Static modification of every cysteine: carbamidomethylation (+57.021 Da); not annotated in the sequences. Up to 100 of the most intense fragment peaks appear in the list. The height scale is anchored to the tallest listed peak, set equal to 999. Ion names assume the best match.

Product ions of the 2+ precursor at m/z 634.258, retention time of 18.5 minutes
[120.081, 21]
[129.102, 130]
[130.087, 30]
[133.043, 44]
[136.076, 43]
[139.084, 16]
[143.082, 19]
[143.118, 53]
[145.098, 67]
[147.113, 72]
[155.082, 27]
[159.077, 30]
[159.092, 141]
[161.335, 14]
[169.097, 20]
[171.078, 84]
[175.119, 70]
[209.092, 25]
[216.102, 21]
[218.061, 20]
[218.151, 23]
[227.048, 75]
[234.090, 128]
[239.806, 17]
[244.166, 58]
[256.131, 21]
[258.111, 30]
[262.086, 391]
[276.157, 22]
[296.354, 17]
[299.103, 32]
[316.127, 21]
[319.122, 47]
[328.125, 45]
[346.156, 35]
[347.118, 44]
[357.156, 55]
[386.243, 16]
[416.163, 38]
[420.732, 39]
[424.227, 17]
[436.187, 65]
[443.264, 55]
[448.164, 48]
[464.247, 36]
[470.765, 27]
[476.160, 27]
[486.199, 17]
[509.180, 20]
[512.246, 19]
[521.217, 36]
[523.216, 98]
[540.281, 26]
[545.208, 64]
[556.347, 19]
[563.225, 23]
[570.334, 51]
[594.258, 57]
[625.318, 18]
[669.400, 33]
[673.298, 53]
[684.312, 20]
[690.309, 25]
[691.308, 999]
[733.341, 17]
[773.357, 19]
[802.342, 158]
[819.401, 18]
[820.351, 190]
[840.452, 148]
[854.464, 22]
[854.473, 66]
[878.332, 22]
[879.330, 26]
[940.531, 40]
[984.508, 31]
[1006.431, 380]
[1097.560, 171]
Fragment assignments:
147.113	y1+
276.157	y2+
436.187	y3+
523.216	y4+
594.258	y5+
691.308	y6+
346.156	y6++
820.351	y7+
1006.431	y8+
262.086	b2+
448.164	b3+
129.102	y1-H2O+
130.087	y1-NH3+
673.298	y6-H2O+
802.342	y7-H2O+
234.090	a2+
159.077	internal AS
169.097	internal PA
256.131	internal PAS
316.127	internal WE
319.122	internal CW-CO
347.118	internal CW
416.163	internal PASC
476.160	internal CWE
133.043	immonium C(cam)
159.092	immonium W
Proposed peptides:
- TCWEPASCQ[+0.9840]K (very strong)
Chemical formula: C52H78N14O19S2
Monoisotopic mass: 1266.5009 Da
Share of listed intensity explained: 62%
Source protein: Keratin-associated protein 13-4 (KRTAP13-4, Q3LI77)
Order taken from the database: T1-C2

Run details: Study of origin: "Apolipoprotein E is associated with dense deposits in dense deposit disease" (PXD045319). Taxonomy: Homo sapiens. Sample conditions: material: laser-microdissected glomeruli (FFPE kidney biopsy). The peptides result from digestion with trypsin.